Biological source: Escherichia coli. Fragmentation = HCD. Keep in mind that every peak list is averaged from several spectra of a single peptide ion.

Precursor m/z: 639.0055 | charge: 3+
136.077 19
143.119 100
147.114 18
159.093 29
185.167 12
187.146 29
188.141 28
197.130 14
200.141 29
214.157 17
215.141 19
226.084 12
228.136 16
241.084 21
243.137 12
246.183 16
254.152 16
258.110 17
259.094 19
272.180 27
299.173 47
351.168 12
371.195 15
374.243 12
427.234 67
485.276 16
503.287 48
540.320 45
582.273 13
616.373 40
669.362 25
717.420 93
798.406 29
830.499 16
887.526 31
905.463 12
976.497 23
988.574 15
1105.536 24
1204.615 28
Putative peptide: (cam)-LQQIEEETGLTIEQVK (0.99)
PTMs: carbamidomethylation on the N-terminus | Molecular formula: C82H139N21O31 | Monoisotopic mass: 1913.9946 Da | Explained intensity: 75% | Protein: RNA polymerase sigma factor RpoD (rpoD, P00579)
Fragment annotation:
136.077 19 unknown
143.119 100 a1
147.114 18 y1
159.093 29 unknown
185.167 12 unknown
187.146 29 LT-CO internal
188.141 28 unknown
197.130 14 LT-H2O internal
200.141 29 QV-CO internal
214.157 17 unknown
215.141 19 LT internal
226.084 12 unknown
228.136 16 QV internal
241.084 21 EE-H2O internal
243.137 12 IE internal
246.183 16 y2
254.152 16 unknown
258.110 17 EQ internal
259.094 19 EE internal
272.180 27 unknown
299.173 47 b2
351.168 12 unknown
371.195 15 QIE internal
374.243 12 y3
427.234 67 b3
485.276 16 y4-H2O
503.287 48 y4
540.320 45 b4
582.273 13 unknown
616.373 40 y5
669.362 25 b5
717.420 93 y6
798.406 29 b6
830.499 16 y7
887.526 31 y8
905.463 12 unknown
976.497 23 unknown
988.574 15 y9
1105.536 24 unknown
1204.615 28 unknown